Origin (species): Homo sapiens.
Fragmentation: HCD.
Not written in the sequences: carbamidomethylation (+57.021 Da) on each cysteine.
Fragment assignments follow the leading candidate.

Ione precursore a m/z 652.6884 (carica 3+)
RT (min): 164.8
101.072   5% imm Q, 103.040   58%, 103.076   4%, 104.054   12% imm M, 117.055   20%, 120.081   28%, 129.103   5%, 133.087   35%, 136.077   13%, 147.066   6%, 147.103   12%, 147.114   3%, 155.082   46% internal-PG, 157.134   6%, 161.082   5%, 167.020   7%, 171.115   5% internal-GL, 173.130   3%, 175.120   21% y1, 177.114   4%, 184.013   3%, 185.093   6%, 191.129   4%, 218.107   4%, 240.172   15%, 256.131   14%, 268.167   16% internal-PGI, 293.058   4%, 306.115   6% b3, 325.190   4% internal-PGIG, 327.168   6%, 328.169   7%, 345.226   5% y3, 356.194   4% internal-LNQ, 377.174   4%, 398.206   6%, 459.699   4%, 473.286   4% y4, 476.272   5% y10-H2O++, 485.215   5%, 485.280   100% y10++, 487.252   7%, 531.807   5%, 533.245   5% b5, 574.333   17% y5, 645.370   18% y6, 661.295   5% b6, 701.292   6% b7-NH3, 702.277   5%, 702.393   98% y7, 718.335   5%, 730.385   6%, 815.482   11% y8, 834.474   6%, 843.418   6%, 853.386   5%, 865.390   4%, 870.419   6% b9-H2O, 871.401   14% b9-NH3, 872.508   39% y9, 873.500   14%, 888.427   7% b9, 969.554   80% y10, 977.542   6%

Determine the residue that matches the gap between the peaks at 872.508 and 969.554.
Gap 97.046: proline (P), residue mass 97.053.

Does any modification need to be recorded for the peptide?
Negative.

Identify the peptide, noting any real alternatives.
SSMLNQGLGVPGIGATQGLR (very strong, 99%)

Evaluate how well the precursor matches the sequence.
The computed m/z is 652.6826; the error is therefore +9.0 ppm.